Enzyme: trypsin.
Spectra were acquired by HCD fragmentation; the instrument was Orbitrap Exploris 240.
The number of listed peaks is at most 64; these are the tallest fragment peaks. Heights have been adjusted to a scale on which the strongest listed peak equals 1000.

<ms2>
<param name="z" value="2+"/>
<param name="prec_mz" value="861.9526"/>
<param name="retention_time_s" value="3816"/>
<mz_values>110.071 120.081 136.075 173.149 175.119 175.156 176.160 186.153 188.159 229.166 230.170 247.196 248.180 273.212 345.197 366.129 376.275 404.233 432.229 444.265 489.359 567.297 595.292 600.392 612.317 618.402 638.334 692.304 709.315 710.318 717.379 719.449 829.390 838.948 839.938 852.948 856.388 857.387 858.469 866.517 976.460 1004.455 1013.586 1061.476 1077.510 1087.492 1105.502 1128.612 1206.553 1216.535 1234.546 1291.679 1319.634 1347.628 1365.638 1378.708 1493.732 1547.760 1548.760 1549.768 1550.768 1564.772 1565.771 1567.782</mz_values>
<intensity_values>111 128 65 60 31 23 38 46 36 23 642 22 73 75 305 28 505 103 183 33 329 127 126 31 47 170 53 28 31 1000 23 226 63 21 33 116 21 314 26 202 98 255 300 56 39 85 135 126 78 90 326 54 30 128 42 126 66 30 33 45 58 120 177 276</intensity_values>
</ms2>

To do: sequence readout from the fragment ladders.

From precursor m/z 861.9526 and charge 2+, the neutral mass comes to 1721.891 Da.

The y ladder begins at 19.018 (water plus a proton) and is read from the C-terminus:
y1 376.275: +357.257 = K(+229.16)
y2 489.359: +113.084 = L/I
y3 618.402: +129.043 = E
y4 719.449: +101.047 = T
y5 866.517: +147.068 = F
y6 1013.586: +147.069 = F
y7 1128.612: +115.026 = D
y8 1291.679: +163.067 = Y
y9 1378.708: +87.029 = S
What remains between the final y ion and the whole peptide (MH+)? 344.19 = D with the terminal +229.16

In the b series, reading runs from the N-terminus and begins at a proton (1.007):
b1 345.197: +344.190 = D with the terminal +229.16
b2 432.229: +87.032 = S
b3 595.292: +163.063 = Y
b4 710.318: +115.026 = D
b5 857.387: +147.069 = F
b6 1004.455: +147.068 = F
b7 1105.502: +101.047 = T
b8 1234.546: +129.044 = E
b9 1347.628: +113.082 = L/I
How far from the last b ion to MH+ minus water? 357.26 = K(+229.16)

So the match is (+229.16)-DSYDFFTEIK(+229.16), and its mass works out to 1721.892 Da. The masses do not tell L from I, so that choice is not read from the ladders.

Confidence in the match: 0.99
Fragment annotation:
* 710.32 = b4
* 230.17 = cleaved tag
* 376.28 = y1
* 489.36 = y2
* 1234.55 = b8
* 857.39 = b5
* 345.20 = b1
* 1013.59 = y6
* 1004.46 = b6
* 719.45 = y4
* 866.52 = y5
* 432.23 = b2
* 618.40 = y3
* 1105.50 = b7
* 120.08 = immonium F
* 1347.63 = b9
* 567.30 = a3
* 1128.61 = y7
* 1378.71 = y9
* 595.29 = b3
* 852.95 = prec-H2O²⁺
* 404.23 = a2
* 976.46 = a6
* 1216.54 = b8-H2O
* 1087.49 = b7-H2O
* 1206.55 = a8
* 136.08 = immonium Y
* 829.39 = a5
* 1291.68 = y8
* 1077.51 = a7
* 600.39 = y3-H2O
* 1319.63 = a9
* 692.30 = b4-H2O
* 366.13 = internal SYD